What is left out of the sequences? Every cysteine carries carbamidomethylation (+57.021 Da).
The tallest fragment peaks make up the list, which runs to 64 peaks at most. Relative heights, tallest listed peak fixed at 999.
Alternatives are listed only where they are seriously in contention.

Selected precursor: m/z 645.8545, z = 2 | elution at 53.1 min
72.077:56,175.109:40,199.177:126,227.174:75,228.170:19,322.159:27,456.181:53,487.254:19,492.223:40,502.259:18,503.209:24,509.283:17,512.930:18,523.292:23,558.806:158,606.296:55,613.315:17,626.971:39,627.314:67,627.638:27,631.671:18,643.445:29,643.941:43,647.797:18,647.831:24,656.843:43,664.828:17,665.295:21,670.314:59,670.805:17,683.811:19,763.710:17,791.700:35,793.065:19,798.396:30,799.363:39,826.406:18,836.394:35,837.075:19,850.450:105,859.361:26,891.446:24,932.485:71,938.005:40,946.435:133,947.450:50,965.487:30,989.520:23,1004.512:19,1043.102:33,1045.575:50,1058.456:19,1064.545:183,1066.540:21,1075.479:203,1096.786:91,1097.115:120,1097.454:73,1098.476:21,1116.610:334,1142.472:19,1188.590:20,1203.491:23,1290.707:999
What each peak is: 175.109 = y2+, 850.450 = y9+, 965.487 = y10+, 1064.545 = y11+, 227.174 = b2+, 932.485 = b9+, 1045.575 = b10+, 523.292 = b10++, 1116.610 = b11+, 558.806 = b11++, 947.450 = y10-H2O+, 199.177 = a2+, 1290.707 = p+, 492.223 = internal PHAGE
Best candidate: IIVDPHAGEIAVG
How sure: high, 99%
Chemical formula: C58H95N15O18 | Monoisotopic mass: 1289.6980 Da | Intensity explained: 55% | Cleavages seen: 6 of 12 | Source protein: Elongation factor 2 (fusA, A0A1N5VJN9) | Species: Cuniculiplasma divulgatum | Observed mass: 1289.694 Da | Peptide ends: one end was not made by the enzyme | Residues whose order the peaks leave open: P5-E9, V12-G13

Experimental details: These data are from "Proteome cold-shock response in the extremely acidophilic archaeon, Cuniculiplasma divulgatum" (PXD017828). Sample origin: Cuniculiplasma divulgatum. Cells bead-beaten in ammonium bicarbonate with protease inhibitors; RapiGest denaturation, DTT/iodoacetamide, overnight trypsin digestion; glycophosphorylase B standard spiked; nanoACQUITY UPLC with SYNAPT G2-Si label-free quantification. Recorded for this sample: strain: S5 (JCM 30642T); material: cells; medium: modified DSMZ medium 88. Digestion: trypsin.